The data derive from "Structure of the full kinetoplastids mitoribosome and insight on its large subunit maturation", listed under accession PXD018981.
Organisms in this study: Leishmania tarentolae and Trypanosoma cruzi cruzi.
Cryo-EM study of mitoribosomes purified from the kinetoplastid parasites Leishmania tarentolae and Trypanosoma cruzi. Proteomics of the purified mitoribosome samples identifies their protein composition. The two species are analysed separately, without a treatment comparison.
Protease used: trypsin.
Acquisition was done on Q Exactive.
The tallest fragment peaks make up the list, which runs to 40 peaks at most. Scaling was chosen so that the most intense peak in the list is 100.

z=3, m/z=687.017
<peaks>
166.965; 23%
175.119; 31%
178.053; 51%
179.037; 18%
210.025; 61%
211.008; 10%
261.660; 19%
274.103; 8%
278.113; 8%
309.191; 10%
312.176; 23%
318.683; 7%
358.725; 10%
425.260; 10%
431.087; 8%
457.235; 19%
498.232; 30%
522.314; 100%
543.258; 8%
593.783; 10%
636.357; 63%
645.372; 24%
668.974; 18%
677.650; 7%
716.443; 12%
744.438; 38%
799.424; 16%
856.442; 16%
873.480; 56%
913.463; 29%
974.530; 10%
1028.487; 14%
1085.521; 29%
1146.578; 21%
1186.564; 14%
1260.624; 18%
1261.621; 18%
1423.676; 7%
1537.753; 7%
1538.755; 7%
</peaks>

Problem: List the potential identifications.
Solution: {"FLREVVETGDGGYNPLHR": "99%"}

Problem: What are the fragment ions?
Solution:
- y1, 175.12
- y4^2, 261.66
- int(TGD), 274.10
- int(YN), 278.11
- y2, 312.18
- y5^2, 318.68
- y3, 425.26
- y8^2, 457.24
- y4, 522.31
- y10^2, 543.26
- y11^2, 593.78
- y5, 636.36
- b5, 645.37
- a6, 716.44
- b6, 744.44
- y6, 799.42
- y7, 856.44
- b7, 873.48
- y8, 913.46
- b8, 974.53
- y9, 1028.49
- y10, 1085.52
- b10, 1146.58
- y11, 1186.56
- b12, 1260.62
- b12 isotope, 1261.62
- b13, 1423.68
- b14, 1537.75
- b14 isotope, 1538.76

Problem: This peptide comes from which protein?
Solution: oxoglutarate dehydrogenase (succinyl-transferring) (C3747_85g203, A0A2V2WJP5, Trypanosoma cruzi), residues 228 to 245 (shared; other genes: 3).

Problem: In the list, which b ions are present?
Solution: b5, b6, b7, b8, b10, b12, b13 and b14.